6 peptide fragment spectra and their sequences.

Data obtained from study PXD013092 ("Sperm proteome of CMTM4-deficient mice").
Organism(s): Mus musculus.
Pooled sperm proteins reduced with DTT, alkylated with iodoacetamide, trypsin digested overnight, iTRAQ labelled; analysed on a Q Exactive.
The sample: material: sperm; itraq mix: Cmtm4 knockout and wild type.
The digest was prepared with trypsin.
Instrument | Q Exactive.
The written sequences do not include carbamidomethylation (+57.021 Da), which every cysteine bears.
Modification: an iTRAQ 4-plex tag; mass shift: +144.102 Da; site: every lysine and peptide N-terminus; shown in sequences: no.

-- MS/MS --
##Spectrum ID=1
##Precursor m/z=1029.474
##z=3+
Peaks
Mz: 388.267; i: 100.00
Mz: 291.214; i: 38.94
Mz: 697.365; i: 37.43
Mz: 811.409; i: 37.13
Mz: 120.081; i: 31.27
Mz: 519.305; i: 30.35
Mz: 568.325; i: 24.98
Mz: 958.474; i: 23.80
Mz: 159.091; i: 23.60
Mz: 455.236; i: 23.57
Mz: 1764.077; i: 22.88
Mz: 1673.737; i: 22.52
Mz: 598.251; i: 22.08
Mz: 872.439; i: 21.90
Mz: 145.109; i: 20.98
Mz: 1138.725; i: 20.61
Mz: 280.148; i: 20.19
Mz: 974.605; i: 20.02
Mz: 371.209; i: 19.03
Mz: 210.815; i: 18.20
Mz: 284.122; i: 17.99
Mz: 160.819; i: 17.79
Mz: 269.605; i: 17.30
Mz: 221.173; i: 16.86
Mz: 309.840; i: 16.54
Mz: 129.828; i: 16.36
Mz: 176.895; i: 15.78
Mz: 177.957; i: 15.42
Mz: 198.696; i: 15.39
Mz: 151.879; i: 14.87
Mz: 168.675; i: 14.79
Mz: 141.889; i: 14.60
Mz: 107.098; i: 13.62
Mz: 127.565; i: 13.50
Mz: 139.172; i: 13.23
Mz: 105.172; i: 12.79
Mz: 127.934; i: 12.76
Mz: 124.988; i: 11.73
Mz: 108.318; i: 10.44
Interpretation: YFLENFSTFQDETADDWAENMPK
Est. probability: 90%
Annotation:
388.267 → y2
291.214 → y1
697.365 → b4
811.409 → b5
120.081 → imm. F
519.305 → y3
568.325 → b3
958.474 → b6
159.091 → imm. W
455.236 → b2
145.109 → cleaved tag

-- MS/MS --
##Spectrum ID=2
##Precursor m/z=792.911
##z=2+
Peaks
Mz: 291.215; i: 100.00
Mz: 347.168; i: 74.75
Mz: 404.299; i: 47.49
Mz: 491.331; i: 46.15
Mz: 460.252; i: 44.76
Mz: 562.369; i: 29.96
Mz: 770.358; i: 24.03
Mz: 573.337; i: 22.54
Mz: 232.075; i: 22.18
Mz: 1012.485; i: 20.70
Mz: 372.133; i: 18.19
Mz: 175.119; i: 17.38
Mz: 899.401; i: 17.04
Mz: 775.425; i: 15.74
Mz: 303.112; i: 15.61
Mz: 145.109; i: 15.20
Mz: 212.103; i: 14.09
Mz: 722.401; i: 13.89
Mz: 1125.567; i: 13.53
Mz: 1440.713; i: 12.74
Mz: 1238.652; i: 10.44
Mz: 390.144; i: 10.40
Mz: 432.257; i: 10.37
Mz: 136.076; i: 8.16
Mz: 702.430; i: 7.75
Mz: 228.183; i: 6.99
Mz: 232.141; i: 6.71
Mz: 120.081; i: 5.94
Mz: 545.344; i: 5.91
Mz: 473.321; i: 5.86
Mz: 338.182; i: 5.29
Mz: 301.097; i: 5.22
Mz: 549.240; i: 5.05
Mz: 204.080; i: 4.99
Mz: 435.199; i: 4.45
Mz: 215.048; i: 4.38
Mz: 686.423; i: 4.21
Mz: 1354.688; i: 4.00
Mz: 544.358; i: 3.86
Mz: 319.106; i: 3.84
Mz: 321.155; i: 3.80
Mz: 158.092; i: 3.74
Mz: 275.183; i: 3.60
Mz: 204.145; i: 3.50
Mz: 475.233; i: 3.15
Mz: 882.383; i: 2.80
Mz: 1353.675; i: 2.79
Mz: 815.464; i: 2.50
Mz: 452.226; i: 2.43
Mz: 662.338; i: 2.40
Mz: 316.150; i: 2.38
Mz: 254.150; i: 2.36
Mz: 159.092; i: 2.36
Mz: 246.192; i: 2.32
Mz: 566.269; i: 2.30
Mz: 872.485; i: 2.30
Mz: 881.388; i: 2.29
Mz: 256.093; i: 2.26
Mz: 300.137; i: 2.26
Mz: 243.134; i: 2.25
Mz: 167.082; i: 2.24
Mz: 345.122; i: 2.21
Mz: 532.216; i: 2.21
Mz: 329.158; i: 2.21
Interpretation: SDLLLEGFNNYR
Est. probability: 99%
Annotation:
347.168 → b2
460.252 → b3
770.358 → y6
573.337 → b4
1012.485 → y8
175.119 → y1
899.401 → y7
145.109 → cleaved tag
1125.567 → y9
1238.652 → y10
432.257 → a3
136.076 → imm. Y
232.141 → b1
120.081 → imm. F
545.344 → a4
338.182 → y2
549.240 → y4-NH3
435.199 → y3-NH3
686.423 → b5
1354.688 → y11+i
321.155 → y2-NH3
158.092 → y1-NH3
204.145 → a1
1353.675 → y11
815.464 → b6
452.226 → y3
566.269 → y4
872.485 → b7
881.388 → y7-H2O
243.134 → int(LE)
329.158 → b2-H2O

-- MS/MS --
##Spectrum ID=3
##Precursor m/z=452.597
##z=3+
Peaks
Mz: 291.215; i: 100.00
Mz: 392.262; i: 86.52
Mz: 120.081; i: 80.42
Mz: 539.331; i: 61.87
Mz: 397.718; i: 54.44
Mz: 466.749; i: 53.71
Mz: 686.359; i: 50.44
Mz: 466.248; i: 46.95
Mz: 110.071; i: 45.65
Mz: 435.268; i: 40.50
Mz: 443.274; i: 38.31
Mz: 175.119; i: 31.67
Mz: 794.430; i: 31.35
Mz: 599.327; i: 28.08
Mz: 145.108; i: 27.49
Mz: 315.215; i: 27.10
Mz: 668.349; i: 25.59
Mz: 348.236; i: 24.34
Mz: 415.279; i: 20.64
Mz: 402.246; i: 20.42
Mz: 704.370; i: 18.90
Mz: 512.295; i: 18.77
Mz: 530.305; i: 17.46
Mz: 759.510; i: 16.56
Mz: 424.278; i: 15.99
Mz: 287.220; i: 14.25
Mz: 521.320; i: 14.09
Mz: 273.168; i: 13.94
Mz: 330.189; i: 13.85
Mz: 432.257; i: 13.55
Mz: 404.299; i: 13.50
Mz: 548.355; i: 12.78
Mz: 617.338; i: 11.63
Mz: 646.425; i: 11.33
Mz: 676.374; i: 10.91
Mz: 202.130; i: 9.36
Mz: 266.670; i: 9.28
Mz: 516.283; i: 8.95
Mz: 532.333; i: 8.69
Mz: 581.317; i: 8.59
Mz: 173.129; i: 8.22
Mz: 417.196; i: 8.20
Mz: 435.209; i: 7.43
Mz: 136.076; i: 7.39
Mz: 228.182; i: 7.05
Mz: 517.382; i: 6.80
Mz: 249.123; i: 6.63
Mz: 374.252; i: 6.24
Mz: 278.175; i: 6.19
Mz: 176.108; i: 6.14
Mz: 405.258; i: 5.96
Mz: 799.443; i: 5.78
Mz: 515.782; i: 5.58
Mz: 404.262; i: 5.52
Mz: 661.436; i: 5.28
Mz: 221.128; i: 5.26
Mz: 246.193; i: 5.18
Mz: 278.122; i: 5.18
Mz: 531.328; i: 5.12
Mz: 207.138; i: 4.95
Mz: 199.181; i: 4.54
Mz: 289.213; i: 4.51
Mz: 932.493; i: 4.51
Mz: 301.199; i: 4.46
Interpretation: QGLSSSIFTK
Est. probability: 99%
Annotation:
291.215 → y1
392.262 → y2
120.081 → imm. F
539.331 → y3
686.359 → b6-H2O
443.274 → b3
599.327 → b5-H2O
145.108 → cleaved tag
415.279 → a3
704.370 → b6
512.295 → b4-H2O
530.305 → b4
521.320 → y3-H2O
273.168 → b1
330.189 → b2
617.338 → b5
676.374 → a6
249.123 → int(FT)
374.252 → y2-H2O
799.443 → b7-H2O
221.128 → int(FT-CO)

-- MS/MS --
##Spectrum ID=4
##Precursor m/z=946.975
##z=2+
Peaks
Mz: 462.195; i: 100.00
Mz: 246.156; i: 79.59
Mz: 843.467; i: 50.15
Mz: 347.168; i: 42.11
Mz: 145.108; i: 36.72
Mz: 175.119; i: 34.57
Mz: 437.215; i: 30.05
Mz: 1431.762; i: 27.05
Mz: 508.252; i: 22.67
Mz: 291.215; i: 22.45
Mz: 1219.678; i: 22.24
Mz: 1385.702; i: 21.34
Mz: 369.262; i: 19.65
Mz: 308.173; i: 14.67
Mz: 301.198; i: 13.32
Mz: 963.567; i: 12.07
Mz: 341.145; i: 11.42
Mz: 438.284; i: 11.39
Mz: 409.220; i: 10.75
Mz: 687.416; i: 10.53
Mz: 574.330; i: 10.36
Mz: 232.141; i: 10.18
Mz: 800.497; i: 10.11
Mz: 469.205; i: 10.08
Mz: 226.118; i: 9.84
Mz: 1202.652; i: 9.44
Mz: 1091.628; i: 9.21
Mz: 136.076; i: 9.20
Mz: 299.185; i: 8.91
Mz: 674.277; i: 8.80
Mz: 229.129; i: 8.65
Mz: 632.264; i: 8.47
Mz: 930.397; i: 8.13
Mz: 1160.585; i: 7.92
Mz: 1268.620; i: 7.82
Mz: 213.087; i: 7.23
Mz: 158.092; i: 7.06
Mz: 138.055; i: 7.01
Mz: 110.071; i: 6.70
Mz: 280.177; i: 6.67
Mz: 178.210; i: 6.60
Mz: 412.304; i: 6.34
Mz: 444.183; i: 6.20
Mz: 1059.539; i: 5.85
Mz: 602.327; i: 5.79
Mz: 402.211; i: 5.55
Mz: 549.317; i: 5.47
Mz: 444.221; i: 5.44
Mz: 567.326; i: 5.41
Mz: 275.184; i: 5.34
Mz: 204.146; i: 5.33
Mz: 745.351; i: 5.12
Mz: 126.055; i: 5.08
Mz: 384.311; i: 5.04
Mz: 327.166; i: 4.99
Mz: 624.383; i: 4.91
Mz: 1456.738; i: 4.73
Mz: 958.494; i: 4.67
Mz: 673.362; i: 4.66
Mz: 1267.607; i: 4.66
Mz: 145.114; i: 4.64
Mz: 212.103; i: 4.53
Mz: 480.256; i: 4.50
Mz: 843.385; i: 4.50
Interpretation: SDDPDQQYLILNTAR
Est. probability: 99%
Annotation:
462.195 → b3
246.156 → y2
347.168 → b2
145.108 → cleaved tag
175.119 → y1
1431.762 → y12
1219.678 → y10
963.567 → y8
341.145 → int(PDQ)
687.416 → y6
574.330 → y5
232.141 → b1
800.497 → y7
469.205 → int(PDQQ)
1202.652 → y10-NH3
1091.628 → y9
136.076 → imm. Y
674.277 → b5
229.129 → y2-NH3
632.264 → int(PDQQY)
930.397 → b7
213.087 → int(DP)
158.092 → y1-NH3
444.183 → b3-H2O
444.221 → y4-NH3
204.146 → a1
745.351 → int(PDQQYL)

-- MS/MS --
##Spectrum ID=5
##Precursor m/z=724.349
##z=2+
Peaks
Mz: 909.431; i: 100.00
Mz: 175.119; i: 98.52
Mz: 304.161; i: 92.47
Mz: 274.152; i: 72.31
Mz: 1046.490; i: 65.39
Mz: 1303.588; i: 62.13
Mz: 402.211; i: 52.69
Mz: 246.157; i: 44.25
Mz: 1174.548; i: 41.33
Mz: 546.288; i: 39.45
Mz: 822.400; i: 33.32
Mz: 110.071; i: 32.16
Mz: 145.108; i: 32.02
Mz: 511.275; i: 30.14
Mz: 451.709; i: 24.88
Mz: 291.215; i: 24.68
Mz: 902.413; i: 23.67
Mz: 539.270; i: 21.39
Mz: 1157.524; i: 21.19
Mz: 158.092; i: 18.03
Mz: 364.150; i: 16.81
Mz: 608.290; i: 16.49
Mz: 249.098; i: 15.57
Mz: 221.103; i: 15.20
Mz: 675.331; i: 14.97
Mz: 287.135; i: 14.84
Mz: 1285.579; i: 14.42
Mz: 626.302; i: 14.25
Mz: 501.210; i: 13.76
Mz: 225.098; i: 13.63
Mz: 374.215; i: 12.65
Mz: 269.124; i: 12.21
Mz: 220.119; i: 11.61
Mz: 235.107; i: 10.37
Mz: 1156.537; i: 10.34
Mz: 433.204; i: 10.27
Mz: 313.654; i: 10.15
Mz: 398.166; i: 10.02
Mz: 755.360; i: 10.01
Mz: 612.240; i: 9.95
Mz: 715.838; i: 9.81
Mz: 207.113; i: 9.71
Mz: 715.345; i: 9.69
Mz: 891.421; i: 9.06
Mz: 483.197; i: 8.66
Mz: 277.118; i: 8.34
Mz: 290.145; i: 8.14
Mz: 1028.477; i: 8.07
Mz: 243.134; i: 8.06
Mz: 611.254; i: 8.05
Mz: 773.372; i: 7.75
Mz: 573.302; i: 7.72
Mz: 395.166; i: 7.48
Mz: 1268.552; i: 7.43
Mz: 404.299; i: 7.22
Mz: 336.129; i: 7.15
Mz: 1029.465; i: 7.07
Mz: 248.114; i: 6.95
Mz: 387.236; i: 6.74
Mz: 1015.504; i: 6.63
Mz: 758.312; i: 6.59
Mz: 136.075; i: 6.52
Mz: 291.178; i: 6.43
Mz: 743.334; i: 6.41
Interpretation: EQHSFELEER
Est. probability: 99%
Annotation:
909.431 → y7
175.119 → y1
304.161 → y2
274.152 → b1
1046.490 → y8
402.211 → b2
246.157 → a1
1174.548 → y9
546.288 → y4
822.400 → y6
110.071 → imm. H
145.108 → cleaved tag
511.275 → a3
451.709 → b6^2
902.413 → b6
539.270 → b3
1157.524 → y9-NH3
158.092 → y1-NH3
364.150 → int(SFE)
608.290 → b4-H2O
675.331 → y5
287.135 → y2-NH3
626.302 → b4
501.210 → int(HSFE)
225.098 → int(HS)
374.215 → a2
235.107 → int(SF)
1156.537 → y9-H2O
433.204 → y3
755.360 → b5-H2O
715.838 → precursor-NH3^2
207.113 → int(SF-CO)
715.345 → precursor-H2O^2
891.421 → y7-H2O
277.118 → int(FE)
1028.477 → y8-H2O
243.134 → int(EL)
773.372 → b5
1029.465 → y8-NH3
1015.504 → b7

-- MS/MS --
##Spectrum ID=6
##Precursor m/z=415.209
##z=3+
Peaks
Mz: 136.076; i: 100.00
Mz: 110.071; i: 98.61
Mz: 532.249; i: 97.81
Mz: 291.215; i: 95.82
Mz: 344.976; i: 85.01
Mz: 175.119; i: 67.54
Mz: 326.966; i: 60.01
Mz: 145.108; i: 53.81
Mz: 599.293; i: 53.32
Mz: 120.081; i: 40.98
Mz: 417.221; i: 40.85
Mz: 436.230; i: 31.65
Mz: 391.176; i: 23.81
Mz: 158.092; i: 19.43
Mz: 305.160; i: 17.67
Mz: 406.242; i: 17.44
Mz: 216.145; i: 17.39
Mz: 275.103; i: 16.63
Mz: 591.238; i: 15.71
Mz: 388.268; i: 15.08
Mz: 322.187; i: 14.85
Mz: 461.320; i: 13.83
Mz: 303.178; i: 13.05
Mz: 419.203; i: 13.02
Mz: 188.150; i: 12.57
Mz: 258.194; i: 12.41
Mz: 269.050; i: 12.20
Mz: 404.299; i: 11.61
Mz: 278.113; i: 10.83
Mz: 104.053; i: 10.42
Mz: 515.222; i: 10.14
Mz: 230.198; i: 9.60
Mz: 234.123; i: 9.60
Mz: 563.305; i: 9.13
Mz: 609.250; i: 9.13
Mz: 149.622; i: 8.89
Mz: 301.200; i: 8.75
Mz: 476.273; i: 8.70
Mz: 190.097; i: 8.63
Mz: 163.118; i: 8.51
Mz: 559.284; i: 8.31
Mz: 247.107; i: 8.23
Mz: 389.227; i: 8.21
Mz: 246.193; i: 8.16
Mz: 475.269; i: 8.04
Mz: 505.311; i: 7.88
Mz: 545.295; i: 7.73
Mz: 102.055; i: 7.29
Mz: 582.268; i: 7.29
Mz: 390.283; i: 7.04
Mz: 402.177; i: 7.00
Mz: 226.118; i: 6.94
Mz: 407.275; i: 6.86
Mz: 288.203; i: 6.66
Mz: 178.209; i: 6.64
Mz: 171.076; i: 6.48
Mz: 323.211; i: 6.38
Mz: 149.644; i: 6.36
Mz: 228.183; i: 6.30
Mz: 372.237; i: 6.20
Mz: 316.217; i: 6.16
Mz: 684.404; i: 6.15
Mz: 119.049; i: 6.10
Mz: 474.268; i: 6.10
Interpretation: ASNDLYNFR
Est. probability: 99%
Annotation:
136.076 → imm. Y
532.249 → b4
175.119 → y1
145.108 → cleaved tag
599.293 → y4
120.081 → imm. F
417.221 → b3
436.230 → y3
158.092 → y1-NH3
305.160 → y2-NH3
216.145 → b1
322.187 → y2
303.178 → b2
419.203 → y3-NH3
188.150 → a1
278.113 → int(YN)
515.222 → b4-NH3
389.227 → a3
582.268 → y4-NH3